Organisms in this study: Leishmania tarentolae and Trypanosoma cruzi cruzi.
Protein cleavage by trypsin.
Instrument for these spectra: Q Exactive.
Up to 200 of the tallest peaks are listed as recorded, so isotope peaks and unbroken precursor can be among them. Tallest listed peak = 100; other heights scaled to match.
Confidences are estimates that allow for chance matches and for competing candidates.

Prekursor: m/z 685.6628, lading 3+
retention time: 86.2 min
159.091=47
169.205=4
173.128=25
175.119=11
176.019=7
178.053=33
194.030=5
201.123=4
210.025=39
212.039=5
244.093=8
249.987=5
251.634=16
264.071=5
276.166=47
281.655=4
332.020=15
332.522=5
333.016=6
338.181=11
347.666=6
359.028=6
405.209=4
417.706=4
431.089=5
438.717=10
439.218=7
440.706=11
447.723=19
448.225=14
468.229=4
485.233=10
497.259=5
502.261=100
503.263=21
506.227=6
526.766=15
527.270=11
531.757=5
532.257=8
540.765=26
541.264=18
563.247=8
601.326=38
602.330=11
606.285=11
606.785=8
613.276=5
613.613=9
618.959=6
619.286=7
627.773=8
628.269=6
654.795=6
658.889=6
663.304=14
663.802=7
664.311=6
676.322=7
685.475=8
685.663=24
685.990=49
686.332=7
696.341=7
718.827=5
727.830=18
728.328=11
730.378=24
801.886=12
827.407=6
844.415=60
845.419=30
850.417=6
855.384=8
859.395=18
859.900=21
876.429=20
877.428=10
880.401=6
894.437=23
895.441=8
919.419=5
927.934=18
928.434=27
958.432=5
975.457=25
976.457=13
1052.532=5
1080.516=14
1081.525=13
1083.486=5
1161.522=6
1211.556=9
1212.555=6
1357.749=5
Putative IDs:
1. SLHDRSPTWMNEVPETR (prob. 99%)
PTMs: none
Formula: C87H135N27O29S
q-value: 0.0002
Ion assignments: 159.091 -> immonium W, 173.128 -> a2, 175.119 -> y1, 201.123 -> b2, 244.093 -> int. NE, 251.634 -> y4^2, 276.166 -> y2, 338.181 -> b3, 405.209 -> y3, 438.717 -> b8-18^2, 439.218 -> b8-18^2 13C, 447.723 -> b8^2, 448.225 -> b8^2 13C, 485.233 -> y4-17, 502.261 -> y4, 503.263 -> y4 13C, 531.757 -> b9-18^2, 532.257 -> b9-17^2, 540.765 -> b9^2, 541.264 -> b9^2 13C, 601.326 -> y5, 602.330 -> y5 13C, 606.285 -> b10^2, 606.785 -> b10^2 13C, 618.959 -> y15^3, 654.795 -> b11-17^2, 663.304 -> b11^2, 663.802 -> b11^2 13C, 685.663 -> parent^3, 696.341 -> b6, 718.827 -> b12-18^2, 727.830 -> b12^2, 728.328 -> b12^2 13C, 730.378 -> y6, 801.886 -> y13^2, 844.415 -> y7, 845.419 -> y7 13C, 859.395 -> y14^2, 859.900 -> y14^2 13C, 876.429 -> b8-18, 877.428 -> b8-18 13C, 894.437 -> b8, 895.441 -> b8 13C, 919.419 -> y15-17^2, 927.934 -> y15^2, 928.434 -> y15^2 13C, 958.432 -> y8-17, 975.457 -> y8, 976.457 -> y8 13C, 1052.532 -> a9, 1080.516 -> b9, 1081.525 -> b9 13C, 1161.522 -> y9, 1211.556 -> b10, 1212.555 -> b10 13C